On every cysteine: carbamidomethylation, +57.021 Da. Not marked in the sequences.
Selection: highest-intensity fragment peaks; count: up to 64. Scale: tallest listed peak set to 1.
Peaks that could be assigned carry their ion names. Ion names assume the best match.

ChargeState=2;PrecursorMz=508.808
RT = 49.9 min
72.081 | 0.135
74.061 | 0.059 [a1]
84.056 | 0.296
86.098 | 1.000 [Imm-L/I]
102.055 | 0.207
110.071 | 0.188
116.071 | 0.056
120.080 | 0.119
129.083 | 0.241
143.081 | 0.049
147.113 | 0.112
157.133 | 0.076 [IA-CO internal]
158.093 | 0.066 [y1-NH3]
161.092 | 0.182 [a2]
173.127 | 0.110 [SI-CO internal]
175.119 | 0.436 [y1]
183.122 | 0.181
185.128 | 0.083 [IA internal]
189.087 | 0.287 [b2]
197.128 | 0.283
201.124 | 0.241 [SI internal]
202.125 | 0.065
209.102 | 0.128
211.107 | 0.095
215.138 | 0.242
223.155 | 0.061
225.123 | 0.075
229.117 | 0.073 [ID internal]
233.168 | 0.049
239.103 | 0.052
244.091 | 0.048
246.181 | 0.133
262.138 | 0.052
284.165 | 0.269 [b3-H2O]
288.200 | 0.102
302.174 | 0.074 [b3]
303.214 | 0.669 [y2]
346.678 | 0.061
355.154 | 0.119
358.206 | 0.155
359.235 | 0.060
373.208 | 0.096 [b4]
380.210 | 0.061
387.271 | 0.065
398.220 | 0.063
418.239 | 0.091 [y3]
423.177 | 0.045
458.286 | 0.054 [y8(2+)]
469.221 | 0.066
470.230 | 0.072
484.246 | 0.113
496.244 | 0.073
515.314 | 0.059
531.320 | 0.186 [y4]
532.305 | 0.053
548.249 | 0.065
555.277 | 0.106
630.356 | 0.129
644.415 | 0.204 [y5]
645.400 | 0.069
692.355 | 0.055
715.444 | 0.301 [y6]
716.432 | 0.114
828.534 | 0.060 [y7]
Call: TSIAIIDKR (very strong)
Intensity explained: 50%
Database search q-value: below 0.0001
Source protein: Ribose-phosphate pyrophosphokinase 1 (prs1, P65239)
Residues: 189-197
Taxon: Streptococcus pneumoniae
Residues whose order the peaks leave open: none

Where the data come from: Species in the dataset: Streptococcus pneumoniae TIGR4 and Streptococcus pneumoniae D39. Sample conditions: strain: TIGR4; genotype: wild type; material: cell lysate; extract: size-exclusion fractions 4-5, >10 kDa, SDS-PAGE band. Proteolytic enzyme: trypsin. Analysis was carried out on Q Exactive HF.